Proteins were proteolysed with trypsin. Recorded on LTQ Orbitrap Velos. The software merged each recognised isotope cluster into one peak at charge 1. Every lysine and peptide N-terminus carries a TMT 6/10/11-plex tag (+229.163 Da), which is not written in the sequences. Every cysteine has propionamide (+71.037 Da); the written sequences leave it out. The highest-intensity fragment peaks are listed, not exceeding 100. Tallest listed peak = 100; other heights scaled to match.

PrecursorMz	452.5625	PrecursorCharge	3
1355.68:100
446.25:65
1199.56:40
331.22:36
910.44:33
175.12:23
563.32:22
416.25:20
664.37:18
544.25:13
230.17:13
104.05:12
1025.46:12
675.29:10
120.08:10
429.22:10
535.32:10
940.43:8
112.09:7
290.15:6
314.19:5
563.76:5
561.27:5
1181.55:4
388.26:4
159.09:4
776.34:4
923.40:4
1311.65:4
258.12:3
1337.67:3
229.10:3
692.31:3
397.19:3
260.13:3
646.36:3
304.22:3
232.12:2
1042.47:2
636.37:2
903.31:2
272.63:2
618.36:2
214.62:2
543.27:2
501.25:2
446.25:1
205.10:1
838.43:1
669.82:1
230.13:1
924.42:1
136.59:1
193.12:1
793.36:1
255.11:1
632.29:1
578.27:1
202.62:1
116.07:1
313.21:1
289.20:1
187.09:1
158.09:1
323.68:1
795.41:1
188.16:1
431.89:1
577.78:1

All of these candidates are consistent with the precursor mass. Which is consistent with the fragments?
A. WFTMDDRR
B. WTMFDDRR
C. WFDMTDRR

WFTMDDRR, labeled A.

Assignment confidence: near certain, 99%
Marked peaks: 1355.68 precursor, 446.25 y3, 331.22 y2, 910.44 b5, 175.12 y1, 563.32 b2, 416.25 b1, 664.37 b3, 544.25 y4-NH3, 230.17 intact tag, 104.05 imm. M, 1025.46 b6, 675.29 y5-NH3, 120.08 imm. F, 429.22 y3-NH3, 535.32 a2, 940.43 y7, 112.09 imm. R-NH3, 314.19 y2-NH3, 561.27 y4, 388.26 a1, 159.09 imm. W, 776.34 y6-NH3, 923.40 y7-NH3, 692.31 y5, 397.19 y6^2, 646.36 b3-H2O, 636.37 a3, 272.63 y4-NH3^2, 214.62 y3-H2O^2, 543.27 y4-H2O, 793.36 y6, 313.21 y2-H2O, 158.09 y1-NH3, 795.41 b4